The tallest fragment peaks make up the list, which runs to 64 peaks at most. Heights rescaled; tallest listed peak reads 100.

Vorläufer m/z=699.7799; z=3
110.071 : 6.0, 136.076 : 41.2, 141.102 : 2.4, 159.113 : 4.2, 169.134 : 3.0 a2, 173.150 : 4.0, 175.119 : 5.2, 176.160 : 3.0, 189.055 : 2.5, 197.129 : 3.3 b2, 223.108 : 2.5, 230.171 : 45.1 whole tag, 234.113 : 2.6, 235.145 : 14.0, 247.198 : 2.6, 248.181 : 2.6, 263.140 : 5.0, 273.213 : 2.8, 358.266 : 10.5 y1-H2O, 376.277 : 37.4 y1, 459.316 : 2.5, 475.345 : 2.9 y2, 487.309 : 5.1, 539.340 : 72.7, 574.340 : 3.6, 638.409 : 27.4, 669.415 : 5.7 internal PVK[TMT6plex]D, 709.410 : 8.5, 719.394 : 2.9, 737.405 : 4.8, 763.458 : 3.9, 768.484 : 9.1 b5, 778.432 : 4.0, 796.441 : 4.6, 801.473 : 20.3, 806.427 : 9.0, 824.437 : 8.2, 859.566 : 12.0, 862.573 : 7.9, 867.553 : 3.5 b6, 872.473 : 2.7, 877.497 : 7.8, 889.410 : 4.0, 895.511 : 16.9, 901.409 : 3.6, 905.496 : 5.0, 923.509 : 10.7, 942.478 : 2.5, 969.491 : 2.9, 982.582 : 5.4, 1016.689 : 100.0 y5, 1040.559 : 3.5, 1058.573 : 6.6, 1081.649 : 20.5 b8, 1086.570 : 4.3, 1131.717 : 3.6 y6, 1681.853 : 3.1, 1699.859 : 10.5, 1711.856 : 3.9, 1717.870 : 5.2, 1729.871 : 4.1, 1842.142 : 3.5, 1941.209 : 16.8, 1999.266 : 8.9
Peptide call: VPVK[TMT6plex]DVVDPSK[TMT6plex]VK[TMT6plex] - 0.99
PTMs: a TMT 6/10/11-plex tag on K4, a TMT 6/10/11-plex tag on K11 and a TMT 6/10/11-plex tag on K13
Chemical formula: C88[13C]12H172N19[15N]3O25
Monoisotopic mass: 2096.3178 Da
Precursor mass error: +0.1 ppm
Share of listed intensity explained: 36%
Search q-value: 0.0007
Species: Homo sapiens

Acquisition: This one is from Homo sapiens. The sample: strain: iPSC line with NKX2-1 GFP and SFTPC tdTomato reporters; material: iPSC-derived alveolar epithelial type 2 cells; genotype: doxycycline-inducible KRAS G12D in AAVS1; extract: whole proteome; tmt mix: doxycycline vs vehicle. Digest: trypsin. Instrument = Q Exactive HF-X. Charge deconvolution was applied to those fragments whose charge was readable.